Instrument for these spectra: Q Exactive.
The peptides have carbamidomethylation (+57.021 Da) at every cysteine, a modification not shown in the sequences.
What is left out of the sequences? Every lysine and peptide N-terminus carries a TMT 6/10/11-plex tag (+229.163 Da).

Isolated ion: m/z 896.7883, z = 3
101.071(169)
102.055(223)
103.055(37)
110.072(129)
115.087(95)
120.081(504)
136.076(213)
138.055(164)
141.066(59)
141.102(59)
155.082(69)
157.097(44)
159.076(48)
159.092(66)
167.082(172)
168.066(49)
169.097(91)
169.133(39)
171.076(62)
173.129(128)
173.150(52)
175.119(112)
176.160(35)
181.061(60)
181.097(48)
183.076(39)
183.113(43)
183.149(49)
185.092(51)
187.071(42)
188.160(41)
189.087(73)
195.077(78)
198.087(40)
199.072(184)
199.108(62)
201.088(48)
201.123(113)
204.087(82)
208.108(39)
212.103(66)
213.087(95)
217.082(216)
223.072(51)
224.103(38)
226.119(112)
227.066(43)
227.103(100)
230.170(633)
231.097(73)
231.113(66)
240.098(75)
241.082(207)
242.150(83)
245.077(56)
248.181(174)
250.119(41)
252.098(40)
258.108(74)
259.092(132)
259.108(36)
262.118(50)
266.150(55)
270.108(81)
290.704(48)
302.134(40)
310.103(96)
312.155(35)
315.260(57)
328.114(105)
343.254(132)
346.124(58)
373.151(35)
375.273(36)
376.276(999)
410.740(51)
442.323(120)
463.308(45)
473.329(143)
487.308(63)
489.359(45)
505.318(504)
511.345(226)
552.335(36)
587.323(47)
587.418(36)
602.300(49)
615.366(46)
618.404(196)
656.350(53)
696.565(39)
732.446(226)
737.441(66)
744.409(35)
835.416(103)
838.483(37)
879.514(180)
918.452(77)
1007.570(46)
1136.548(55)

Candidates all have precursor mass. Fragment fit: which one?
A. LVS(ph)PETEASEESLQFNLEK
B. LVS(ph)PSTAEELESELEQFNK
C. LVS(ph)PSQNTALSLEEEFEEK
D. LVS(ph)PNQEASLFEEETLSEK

Pick A, LVS(ph)PETEASEESLQFNLEK.

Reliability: confident
Fragment ions:
101.07 immonium Q
102.06 immonium E
120.08 immonium F
230.17 tag ion
302.13 internal TEA
315.26 a1
328.11 internal SEE-H2O
343.25 b1
346.12 internal SEE
376.28 y1
442.32 b2
487.31 y2-H2O
505.32 y2
511.35 b3-H3PO4
618.40 y3
732.45 y4
737.44 b5-H3PO4
835.42 b5
838.48 b6-H3PO4
879.51 y5
918.45 b6-H2O
1007.57 y6
1136.55 b8